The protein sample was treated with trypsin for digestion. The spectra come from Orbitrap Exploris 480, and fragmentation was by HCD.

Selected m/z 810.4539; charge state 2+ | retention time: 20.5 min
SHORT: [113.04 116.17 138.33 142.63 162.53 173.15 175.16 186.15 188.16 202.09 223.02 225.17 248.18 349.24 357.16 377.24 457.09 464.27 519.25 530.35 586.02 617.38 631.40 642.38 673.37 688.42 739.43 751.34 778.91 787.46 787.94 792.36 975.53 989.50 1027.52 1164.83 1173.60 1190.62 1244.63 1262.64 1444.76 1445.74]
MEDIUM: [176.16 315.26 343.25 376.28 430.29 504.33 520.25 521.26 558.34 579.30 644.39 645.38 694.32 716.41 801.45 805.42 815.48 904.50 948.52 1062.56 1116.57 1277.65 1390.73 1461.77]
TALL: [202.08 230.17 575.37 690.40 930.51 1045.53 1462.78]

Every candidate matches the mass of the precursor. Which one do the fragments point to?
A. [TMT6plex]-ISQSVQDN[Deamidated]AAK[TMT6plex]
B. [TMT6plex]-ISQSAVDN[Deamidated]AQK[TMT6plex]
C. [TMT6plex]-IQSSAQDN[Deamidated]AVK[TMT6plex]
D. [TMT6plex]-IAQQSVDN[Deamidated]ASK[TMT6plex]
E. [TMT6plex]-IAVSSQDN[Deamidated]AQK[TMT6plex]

B - [TMT6plex]-ISQSAVDN[Deamidated]AQK[TMT6plex]. Matched fragment ions of the b and y series: 11 for A, 20 for B, 10 for C, 4 for D and 12 for E.

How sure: 99%
Peak annotations:
y1	376.28
y2	504.33
y3	575.37
y4	690.40
y5	805.42
y6	904.50
y7	975.53
y8	1062.56
y9	1190.62
y10	1277.65
b1	343.25
b2	430.29
b3	558.34
b4	645.38
b5	716.41
b6	815.48
b7	930.51
b8	1045.53
b9	1116.57
b10	1244.63
y4-NH3	673.37
y9-NH3	1173.60
b8-H2O	1027.52
a1	315.26
a3	530.35
a5	688.42
p-H2O(2+)	801.45
intact tag	230.17